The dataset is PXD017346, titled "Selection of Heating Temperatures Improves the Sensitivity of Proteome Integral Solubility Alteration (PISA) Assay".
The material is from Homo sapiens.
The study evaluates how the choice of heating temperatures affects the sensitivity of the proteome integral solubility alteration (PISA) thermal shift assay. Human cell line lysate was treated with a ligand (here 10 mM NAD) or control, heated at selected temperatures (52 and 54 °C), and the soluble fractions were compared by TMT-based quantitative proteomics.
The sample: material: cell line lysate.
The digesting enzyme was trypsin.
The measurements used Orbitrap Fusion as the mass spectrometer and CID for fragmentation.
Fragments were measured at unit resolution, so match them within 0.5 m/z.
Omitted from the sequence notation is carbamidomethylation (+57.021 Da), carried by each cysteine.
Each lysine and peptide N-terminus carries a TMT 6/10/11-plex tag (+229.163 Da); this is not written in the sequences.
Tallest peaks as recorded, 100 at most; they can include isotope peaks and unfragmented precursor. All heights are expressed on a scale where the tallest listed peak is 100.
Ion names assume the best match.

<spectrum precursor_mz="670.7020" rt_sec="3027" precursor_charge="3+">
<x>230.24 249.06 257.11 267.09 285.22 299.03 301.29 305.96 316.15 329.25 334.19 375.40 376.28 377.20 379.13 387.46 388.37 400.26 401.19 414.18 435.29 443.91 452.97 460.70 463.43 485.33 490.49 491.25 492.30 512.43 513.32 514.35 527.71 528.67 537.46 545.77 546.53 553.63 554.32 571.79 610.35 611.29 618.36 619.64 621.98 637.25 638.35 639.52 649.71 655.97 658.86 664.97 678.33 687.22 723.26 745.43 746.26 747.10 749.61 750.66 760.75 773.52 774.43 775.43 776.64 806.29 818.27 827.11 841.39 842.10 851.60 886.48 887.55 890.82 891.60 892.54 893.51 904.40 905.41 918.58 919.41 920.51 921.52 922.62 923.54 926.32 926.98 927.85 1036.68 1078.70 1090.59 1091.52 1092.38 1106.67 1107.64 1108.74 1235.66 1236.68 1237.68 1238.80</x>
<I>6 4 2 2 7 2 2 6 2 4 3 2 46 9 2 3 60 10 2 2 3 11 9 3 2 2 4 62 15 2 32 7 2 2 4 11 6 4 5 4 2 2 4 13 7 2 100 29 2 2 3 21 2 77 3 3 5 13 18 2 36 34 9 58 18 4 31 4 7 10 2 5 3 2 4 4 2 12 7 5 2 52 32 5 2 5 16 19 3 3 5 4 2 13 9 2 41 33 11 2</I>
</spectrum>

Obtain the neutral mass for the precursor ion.
2009.084 Da, where the mass equals 3 times (m/z − 1.00728).

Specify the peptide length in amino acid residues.
The peptide is 12 residues long.

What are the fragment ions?
ion	m/z
y(1) +K	376.28
y(2) +D	491.25
y(3) +F	638.35
y(4) +H	775.43
y(4)^2+	388.37
y(5) +E	904.40
y(5)^2+	452.97
y(6) +W	1090.59
y(6)^2+	545.77
y(7)^2+ +F	619.64
y(9)^2+ +PY	749.61
y(11)^2+ +AL	841.39
b(1) +V	329.25
b(2) +A	400.26
b(3) +L	513.32
b(5) +PY	773.52
b(6) +F	920.51
b(7) +W	1106.67
b(8) +E	1235.66
b(8)^2+	618.36
b(9)^2+ +H	687.22
b(10)^2+ +F	760.75
b(11)^2+ +D	818.27
y(5)-H2O	886.48
a(1)	301.29
p-H2O^3+	664.97
y(1) M+1	377.20
b(2) M+1	401.19
y(2) M+1	492.30
b(3) M+1	514.35
y(3) M+1	639.52
b(5) M+1	774.43
y(5)-H2O M+1	887.55
y(5) M+1	905.41
b(6) M+1	921.52
y(6) M+1	1091.52
b(7) M+1	1107.64
b(8) M+1	1236.68

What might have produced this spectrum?
VALPYFWEHFDK
Reliability: 0.99

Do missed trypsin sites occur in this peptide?
None.